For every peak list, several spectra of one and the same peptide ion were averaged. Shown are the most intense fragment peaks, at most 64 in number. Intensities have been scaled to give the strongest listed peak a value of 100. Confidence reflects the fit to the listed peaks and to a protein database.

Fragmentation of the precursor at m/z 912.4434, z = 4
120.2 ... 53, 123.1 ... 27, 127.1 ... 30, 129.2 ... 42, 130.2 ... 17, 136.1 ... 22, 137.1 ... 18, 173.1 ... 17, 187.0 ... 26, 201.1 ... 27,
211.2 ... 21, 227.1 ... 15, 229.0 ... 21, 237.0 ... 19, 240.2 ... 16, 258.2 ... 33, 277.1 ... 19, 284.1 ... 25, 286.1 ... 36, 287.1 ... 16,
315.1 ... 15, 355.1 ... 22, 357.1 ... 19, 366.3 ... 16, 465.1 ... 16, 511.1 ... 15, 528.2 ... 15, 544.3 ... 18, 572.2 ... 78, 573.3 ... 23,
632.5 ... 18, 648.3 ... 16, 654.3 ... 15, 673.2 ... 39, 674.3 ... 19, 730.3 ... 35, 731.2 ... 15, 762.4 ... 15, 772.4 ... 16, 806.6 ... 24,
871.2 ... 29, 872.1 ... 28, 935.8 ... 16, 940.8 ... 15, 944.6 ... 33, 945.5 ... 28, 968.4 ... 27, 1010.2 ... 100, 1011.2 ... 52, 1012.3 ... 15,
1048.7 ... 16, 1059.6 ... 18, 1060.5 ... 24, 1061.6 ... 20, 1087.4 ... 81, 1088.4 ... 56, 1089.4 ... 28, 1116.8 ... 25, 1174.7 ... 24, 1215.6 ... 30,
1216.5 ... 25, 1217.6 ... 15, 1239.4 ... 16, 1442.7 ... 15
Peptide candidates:
1) VWAETFYAMAEN(+0.98)N(+0.98)VMFEGILLKPSMVTPGAEAK - 0.99
Calculated monoisotopic mass: 3645.7445 Da | Explained intensity: 47% | Order not fixed by the main ion series: V1-W2, E4-A8, M9-A10, G18-L21, P23-M25, P28-K33
Peak labels:
m/z 1010.2: y19++
m/z 1087.4: y11
m/z 572.2: y6
m/z 1088.4: y11 M+1
m/z 120.2: imm. F
m/z 673.2: y7
m/z 286.1: b2
m/z 258.2: a2
m/z 944.6: y18++
m/z 1215.6: y12
m/z 871.2: y17++
m/z 968.4: b8
m/z 806.6: y16++
m/z 1174.7: y22++
m/z 573.3: y6 M+1
m/z 136.1: imm. Y
m/z 357.1: b3
m/z 674.3: y7 M+1
m/z 1059.6: y20++
m/z 544.3: y11++
m/z 772.4: y8
m/z 1239.4: y23++

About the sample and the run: Sample organism: Zea mays. Fragmentation: HCD. Fragment m/z values are accurate only to about 0.5.